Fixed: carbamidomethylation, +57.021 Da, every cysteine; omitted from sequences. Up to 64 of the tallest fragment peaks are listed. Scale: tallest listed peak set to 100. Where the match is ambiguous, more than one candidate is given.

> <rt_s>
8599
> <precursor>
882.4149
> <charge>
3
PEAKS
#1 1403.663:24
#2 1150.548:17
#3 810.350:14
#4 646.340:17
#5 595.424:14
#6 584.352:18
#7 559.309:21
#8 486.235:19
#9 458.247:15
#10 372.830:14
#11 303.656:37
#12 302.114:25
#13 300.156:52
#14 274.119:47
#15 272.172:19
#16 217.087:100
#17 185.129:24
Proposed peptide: ALDWLTDTYVDAMNIIHYM[Oxidation]TDK
Probability: 0.60
Measured neutral mass: 2644.223 Da
Annotation: b2 = 185.13, b3 = 300.16, b4 = 486.24, y6 = 810.35, y9 = 1150.55, y12-CH4SO = 1403.66

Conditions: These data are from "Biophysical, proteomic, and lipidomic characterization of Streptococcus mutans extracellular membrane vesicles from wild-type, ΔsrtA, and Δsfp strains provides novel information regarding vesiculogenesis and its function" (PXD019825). The specimen is from Streptococcus mutans serotype C. Sample details: material: cytoplasmic membrane; medium: Terleckyj defined medium; genotype: wild type. Enzyme used for proteolysis: trypsin. Instrument | Q Exactive HF.